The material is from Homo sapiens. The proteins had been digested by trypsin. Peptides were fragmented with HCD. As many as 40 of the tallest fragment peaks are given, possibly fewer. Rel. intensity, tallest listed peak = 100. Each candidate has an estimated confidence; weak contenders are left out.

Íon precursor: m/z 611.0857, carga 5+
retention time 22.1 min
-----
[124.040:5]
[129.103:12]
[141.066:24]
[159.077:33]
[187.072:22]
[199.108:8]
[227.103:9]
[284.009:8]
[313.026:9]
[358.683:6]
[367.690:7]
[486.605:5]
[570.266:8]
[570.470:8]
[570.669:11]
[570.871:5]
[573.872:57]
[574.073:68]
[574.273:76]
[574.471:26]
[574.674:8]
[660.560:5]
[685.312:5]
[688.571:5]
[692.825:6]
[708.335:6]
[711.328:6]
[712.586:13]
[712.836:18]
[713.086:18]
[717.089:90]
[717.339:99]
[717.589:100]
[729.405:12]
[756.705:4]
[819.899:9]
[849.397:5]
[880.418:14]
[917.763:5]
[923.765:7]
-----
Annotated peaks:
* 129.103 = y1-H2O
* 159.077 = a2
* 187.072 = b2
* 358.683 = y6-H2O 2+
* 367.690 = y6 2+
* 573.872 = y24 5+
* 574.073 = y24 5+ 13C
* 574.273 = y24 5+ 13C2
* 574.471 = y24 5+ 13C3
* 717.339 = y6-NH3
* 819.899 = y14 2+
* 849.397 = y7
* 880.418 = y22 3+
Proposed peptide: GEPENEEKEENKSSEETKKDEKDQSK (0.60)
Measured neutral mass: 3050.392 Da